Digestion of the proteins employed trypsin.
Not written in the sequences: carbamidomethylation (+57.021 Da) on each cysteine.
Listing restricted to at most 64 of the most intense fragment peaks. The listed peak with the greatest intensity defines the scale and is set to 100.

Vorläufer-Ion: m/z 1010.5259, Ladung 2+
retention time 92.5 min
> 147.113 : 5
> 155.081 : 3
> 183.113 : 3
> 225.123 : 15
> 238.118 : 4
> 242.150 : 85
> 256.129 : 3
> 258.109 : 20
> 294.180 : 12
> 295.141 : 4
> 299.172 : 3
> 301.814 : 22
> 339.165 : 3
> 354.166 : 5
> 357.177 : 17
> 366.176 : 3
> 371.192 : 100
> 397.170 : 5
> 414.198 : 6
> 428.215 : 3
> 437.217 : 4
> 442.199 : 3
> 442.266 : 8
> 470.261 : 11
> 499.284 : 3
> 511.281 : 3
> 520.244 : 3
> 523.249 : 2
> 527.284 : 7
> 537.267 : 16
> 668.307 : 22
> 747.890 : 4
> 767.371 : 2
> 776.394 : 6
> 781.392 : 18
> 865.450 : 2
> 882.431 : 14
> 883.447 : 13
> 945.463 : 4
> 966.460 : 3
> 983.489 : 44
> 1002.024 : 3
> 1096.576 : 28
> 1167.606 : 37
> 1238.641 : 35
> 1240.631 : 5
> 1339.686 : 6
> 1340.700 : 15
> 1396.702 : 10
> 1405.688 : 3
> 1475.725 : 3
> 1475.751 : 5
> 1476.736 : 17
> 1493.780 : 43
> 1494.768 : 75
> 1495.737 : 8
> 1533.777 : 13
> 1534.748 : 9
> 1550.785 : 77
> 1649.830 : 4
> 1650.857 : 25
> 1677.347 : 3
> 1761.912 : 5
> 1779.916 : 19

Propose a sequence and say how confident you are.
IQEVGPGTAALTTLMNEFK
Posterior probability: 99%

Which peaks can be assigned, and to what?
b3 (371.192); b2 (242.150); y15 (1550.785); y8 (983.489); y14 (1493.780); y10 (1167.606); y11 (1238.641); y9 (1096.576); y5 (668.307); int(QE) (258.109); y6 (781.392); int(QEV) (357.177); y14-NH3 (1476.736); y4 (537.267); b2-NH3 (225.123); y7 (882.431); y15-NH3 (1533.777); y2 (294.180); b4 (470.261); y13 (1396.702); a4 (442.266); b5 (527.284); int(QEVG) (414.198); y12 (1339.686); y14-H2O (1475.751); b3-NH3 (354.166); y1 (147.113); y16 (1649.830); int(PGT-H2O) (238.118); y18-NH3^2+ (945.463); int(GP) (155.081); int(QEV-H2O) (339.165); y4-NH3 (520.244); int(PGT) (256.129); parent-NH3^2+ (1002.024); y8-NH3 (966.460); a5 (499.284); y15-NH3^2+ (767.371)

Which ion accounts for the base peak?
The identity of the m/z 371.192 peak is b3: the first 3 residues (IQE), charge 1+.

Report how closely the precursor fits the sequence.
The error is +1.3 ppm, given a calculated m/z of 1010.5246.

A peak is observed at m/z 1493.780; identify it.
m/z 1493.780 is assigned as y14, that is, the last 14 residues (PGTAALTTLMNEFK), charge 1+.